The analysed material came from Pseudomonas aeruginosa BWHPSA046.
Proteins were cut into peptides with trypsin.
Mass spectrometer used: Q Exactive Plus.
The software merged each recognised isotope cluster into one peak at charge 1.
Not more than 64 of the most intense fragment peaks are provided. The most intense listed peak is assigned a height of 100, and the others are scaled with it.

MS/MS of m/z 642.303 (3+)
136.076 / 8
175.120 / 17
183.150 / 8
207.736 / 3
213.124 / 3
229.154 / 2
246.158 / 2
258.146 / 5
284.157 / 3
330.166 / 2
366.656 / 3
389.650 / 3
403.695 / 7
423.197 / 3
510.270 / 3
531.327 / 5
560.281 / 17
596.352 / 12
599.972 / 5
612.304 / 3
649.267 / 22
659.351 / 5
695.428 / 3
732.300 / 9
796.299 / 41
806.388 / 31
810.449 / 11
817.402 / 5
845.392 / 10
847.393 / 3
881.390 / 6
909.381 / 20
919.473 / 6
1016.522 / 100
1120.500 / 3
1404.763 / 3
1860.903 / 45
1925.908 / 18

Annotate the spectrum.
175.120 -> y1 +R; 531.327 -> y4 +KLD; 806.388 -> y6 +C[Carbamidomethyl]D; 403.695 -> y6^2; 919.473 -> y7 +I; 1016.522 -> y8 +P; 649.267 -> b5; 796.299 -> b6 +M[Oxidation]; 909.381 -> b7 +L; 732.300 -> b6-64; 389.650 -> b6-18^2; 881.390 -> a7

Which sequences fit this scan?
M[Oxidation]RTEDM[Oxidation]LPIC[Carbamidomethyl]DKLDR
Chance of being right: 0.99
Alternatives: none in contention

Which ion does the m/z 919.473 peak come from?
It is y7 at m/z 919.473: the last 7 residues (ICDKLDR), charge 1+.

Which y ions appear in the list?
y1, y4, y6, y7 and y8.